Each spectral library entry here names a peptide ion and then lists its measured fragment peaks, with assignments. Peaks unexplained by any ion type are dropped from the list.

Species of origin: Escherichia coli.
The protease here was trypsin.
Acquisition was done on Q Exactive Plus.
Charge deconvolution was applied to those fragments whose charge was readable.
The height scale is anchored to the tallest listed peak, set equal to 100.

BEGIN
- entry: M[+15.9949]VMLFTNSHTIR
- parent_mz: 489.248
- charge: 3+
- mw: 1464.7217
m/z 104.053 intensité 20 = immonium M
m/z 110.071 intensité 6 = immonium H
m/z 120.081 intensité 62 = immonium F
m/z 175.119 intensité 21 = y1
m/z 219.116 intensité 100 = a2
m/z 247.111 intensité 32 = b2
m/z 314.154 intensité 4 = b3-64
m/z 378.150 intensité 21 = b3
m/z 389.251 intensité 14 = y3
m/z 414.720 intensité 24 = y7^2+
m/z 479.250 intensité 5 = y8-18^2+
m/z 526.308 intensité 8 = y4
m/z 544.796 intensité 25 = y9^2+
m/z 601.796 intensité 12 = y10-17^2+
m/z 610.314 intensité 23 = y10^2+
m/z 613.344 intensité 9 = y5
m/z 727.379 intensité 30 = y6
m/z 828.432 intensité 23 = y7
m/z 975.500 intensité 39 = y8
END
ID confidence: firm

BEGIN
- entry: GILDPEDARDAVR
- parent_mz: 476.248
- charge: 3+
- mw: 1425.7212
m/z 143.118 intensité 36 = a2
m/z 171.113 intensité 8 = b2
m/z 175.119 intensité 9 = y1
m/z 345.223 intensité 2 = y3
m/z 401.714 intensité 2 = y7^2+
m/z 572.271 intensité 10 = y10^2+
m/z 687.388 intensité 15 = y6
m/z 1028.512 intensité 100 = y9
m/z 1256.620 intensité 32 = y11
END
ID confidence: firm